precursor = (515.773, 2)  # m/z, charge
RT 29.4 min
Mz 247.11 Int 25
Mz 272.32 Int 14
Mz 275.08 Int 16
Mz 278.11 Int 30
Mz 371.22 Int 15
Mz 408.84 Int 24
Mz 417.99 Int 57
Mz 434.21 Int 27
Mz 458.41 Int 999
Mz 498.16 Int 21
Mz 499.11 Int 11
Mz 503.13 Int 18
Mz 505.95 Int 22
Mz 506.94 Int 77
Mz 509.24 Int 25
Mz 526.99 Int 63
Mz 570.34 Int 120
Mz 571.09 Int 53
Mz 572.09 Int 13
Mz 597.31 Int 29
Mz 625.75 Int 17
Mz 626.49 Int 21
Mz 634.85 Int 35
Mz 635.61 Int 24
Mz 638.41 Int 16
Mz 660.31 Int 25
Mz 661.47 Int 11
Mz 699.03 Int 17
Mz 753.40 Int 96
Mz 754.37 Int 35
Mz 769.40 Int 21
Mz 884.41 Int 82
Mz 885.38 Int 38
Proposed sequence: DVRPEGVMK
P(correct): 99%
PTMs: none
Formula: C43H75N13O14S
Calculated mass: 1029.5277 Da
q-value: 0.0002
Precursor neutral mass: 1029.531 Da
Peak assignments:
y8(2+) 458.41
b7 753.40
b8 884.41
precursor-18(2+) 506.94
b8+i 885.38
b7+i 754.37
y2 278.11
b5 597.31
y4 434.21
y6 660.31
y7(2+) 408.84
b3 371.22
y6+i 661.47

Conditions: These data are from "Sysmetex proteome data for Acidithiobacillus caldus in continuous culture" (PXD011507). Sample source (organism): Acidithiobacillus caldus. Experimental condition: strain: DSM 8584; genome: GCF_000175575.2; setting: axenic continuous culture, 38 °C; medium: Mackintosh basal salt medium with 5 mM potassium tetrathionate, pH 2.0. The protease used was trypsin. Instrument: LTQ Orbitrap Elite (fragmentation by CID). Fragment tolerance: 0.5 m/z.